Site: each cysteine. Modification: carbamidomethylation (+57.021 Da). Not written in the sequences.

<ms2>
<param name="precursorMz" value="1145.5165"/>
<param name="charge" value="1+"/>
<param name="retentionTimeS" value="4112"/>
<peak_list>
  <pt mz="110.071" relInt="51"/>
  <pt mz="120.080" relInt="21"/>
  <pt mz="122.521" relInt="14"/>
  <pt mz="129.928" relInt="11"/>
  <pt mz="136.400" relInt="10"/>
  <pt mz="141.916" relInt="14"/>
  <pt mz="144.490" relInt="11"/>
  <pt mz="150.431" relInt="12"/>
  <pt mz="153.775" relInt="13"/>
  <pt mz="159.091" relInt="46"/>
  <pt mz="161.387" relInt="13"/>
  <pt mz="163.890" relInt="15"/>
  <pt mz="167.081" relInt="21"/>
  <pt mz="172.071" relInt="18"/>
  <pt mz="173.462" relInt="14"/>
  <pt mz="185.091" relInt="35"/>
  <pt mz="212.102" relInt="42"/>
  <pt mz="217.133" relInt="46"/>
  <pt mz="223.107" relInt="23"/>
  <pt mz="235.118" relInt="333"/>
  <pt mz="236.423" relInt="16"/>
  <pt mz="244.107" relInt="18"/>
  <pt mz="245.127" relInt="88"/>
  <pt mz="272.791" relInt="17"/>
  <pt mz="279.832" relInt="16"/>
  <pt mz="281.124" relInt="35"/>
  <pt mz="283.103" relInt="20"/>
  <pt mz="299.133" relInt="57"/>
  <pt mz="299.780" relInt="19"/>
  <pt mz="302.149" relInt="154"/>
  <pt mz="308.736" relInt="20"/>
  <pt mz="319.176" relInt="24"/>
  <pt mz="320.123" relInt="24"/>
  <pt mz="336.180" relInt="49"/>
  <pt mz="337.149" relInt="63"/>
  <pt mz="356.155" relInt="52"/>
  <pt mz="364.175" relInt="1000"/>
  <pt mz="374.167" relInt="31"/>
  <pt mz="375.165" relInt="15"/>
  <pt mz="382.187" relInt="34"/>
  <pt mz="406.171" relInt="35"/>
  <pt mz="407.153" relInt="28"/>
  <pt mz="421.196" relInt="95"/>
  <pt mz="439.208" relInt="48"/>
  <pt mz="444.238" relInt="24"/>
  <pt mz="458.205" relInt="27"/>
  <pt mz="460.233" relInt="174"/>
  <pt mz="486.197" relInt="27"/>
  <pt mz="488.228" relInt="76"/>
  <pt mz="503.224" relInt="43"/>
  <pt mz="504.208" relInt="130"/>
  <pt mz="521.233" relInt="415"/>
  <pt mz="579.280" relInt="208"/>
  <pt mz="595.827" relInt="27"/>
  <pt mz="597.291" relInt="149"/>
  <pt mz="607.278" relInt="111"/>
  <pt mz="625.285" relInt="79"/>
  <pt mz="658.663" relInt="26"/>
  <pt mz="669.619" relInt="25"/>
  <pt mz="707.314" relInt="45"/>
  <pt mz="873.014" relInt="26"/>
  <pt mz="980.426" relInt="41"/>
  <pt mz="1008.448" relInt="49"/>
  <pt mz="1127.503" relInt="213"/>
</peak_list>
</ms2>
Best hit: HPFGWPSNGF
Estimated probability: 0.99
Lower-ranked matches: none
Matched intensity: 50%
Bonds covered: 8 of 9
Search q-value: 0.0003
Fragment ions: 110.07 is imm H; 120.08 is imm F; 159.09 is imm W; 223.11 is y2; 235.12 is b2; 281.12 is int. PSN-H2O; 299.13 is int. PSN; 302.15 is int. PFG; 337.15 is y3; 356.16 is int. PSNG; 382.19 is b3; 406.17 is y4-H2O; 439.21 is b4; 488.23 is int. PFGW; 503.22 is y5-H2O; 504.21 is y5-NH3; 521.23 is y5; 597.29 is a5; 607.28 is b5-H2O; 625.29 is b5; 707.31 is y6; 980.43 is b9; 1008.45 is y9; 1127.50 is precursor-H2O

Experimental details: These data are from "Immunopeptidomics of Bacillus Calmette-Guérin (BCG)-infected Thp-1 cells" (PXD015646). Conditions of this sample: organism: Homo sapiens infected with Mycobacterium bovis BCG; strain: THP-1; material: macrophage-like cells (PMA-differentiated); treatment: infection with BCG-GFP; extract: HLA class I-bound peptides (W6/32 immunoprecipitation); fraction: pooled odd HPLC fractions. Enzyme: none (no digestion step). Instrument: Orbitrap Fusion Lumos.